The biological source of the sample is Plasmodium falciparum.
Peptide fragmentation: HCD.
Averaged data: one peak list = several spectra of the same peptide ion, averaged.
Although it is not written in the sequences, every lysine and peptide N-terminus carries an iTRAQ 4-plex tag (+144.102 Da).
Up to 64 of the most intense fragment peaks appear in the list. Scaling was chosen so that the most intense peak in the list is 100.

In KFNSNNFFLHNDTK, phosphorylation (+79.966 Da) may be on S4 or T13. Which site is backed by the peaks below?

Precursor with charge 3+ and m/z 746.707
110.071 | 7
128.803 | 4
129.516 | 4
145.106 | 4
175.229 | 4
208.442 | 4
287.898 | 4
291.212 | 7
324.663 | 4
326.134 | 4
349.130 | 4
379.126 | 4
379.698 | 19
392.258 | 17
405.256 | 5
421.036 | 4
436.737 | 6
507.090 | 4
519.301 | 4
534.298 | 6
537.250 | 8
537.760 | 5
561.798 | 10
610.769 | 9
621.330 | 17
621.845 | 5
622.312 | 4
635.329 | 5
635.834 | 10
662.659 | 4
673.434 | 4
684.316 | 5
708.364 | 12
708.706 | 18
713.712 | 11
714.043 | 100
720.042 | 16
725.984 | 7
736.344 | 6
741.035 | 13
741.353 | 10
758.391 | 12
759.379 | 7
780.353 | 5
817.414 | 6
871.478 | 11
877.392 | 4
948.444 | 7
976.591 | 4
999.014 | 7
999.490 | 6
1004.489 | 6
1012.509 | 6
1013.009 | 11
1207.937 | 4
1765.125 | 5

A modification at S4 accounts for y5 2+ at 379.698, y2 at 392.258 and y4 at 621.330, whereas one at T13 does not. The site turns out to be S4: KFNS(ph)NNFFLHNDTK.

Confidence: 99%
Explained peaks: 110.071 Imm-H, 145.106 cleaved tag, 291.212 y1, 379.698 y5 2+, 392.258 y2, 537.250 b6 2+, 537.760 b6 2+ 13C, 561.798 b7-H3PO4 2+, 610.769 b7 2+, 621.330 y4, 635.329 b8-H3PO4 2+, 684.316 b8 2+, 714.043 precursor-H3PO4 3+, 741.035 precursor-NH3 3+, 741.353 y5-NH3, 758.391 y5, 817.414 b11-H3PO4 2+, 871.478 y6